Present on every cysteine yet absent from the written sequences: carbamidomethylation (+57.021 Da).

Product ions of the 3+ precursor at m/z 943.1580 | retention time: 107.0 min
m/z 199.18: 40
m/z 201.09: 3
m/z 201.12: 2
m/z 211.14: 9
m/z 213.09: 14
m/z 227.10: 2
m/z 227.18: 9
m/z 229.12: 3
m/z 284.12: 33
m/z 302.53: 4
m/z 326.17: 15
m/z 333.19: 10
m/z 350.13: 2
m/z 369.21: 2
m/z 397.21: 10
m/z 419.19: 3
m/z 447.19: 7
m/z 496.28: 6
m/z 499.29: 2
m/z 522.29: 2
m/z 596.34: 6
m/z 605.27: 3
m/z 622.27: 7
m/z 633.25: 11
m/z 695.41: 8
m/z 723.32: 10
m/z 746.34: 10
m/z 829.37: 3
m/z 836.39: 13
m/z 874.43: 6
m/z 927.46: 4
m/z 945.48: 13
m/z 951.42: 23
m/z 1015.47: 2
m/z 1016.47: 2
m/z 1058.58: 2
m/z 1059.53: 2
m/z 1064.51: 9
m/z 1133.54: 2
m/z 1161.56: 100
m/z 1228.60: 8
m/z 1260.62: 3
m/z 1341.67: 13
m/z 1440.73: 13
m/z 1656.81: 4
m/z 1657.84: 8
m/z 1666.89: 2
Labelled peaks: 333.19: y2; 622.27: y4; 723.32: y5; 836.39: y6; 951.42: y7; 1064.51: y8; 1161.56: y9; 1260.62: y10; 1656.81: y14; 227.18: b2; 1666.89: b16; 199.18: a2; 201.12: internal DL-CO; 211.14: internal IP; 213.09: internal PD; 229.12: internal DL; 284.12: internal PDA; 326.17: internal IPD; 350.13: internal DAY; 397.21: internal IPDA; 447.19: internal PDAY; 496.28: internal PADLV; 633.25: internal PDAYGE
Interpretation: LIPDAYGELKAPADLVPLDLTCEWK
Match confidence: highly likely, 90%
Precursor error: +0.3 ppm; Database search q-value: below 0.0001; Observed mass: 2826.452 Da

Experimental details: Sampled organism(s): Microbacterium sp. Proteins were proteolysed with trypsin. Spectrometer: Q Exactive HF.